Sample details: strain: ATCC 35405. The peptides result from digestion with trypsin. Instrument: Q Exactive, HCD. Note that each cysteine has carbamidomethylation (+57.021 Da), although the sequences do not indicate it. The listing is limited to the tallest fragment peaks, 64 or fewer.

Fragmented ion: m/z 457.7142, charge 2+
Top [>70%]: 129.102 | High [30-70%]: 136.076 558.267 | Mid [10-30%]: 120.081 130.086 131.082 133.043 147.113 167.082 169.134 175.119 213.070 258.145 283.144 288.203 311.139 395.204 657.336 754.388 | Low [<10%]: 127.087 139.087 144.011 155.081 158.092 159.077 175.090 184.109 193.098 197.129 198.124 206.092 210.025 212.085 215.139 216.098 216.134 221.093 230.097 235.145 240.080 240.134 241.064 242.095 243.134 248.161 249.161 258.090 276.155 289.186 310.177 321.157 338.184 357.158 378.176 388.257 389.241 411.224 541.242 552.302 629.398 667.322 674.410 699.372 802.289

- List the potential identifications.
  CPVYGYR - confident

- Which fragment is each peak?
  175.119 y1
338.184 y2
395.204 y3
558.267 y4
657.336 y5
754.388 y6
258.090 b2
357.158 b3
158.092 y1-NH3
321.157 y2-NH3
378.176 y3-NH3
541.242 y4-NH3
240.080 b2-H2O
133.043 a1
230.097 a2
136.076 Imm-Y
Further peaks fit a co-eluting peptide: SAGAGALVAAK/2 at m/z 458.27, with y1 147.113, b2 159.077, b3 216.098, y3 289.186, y4 388.257, y7 629.398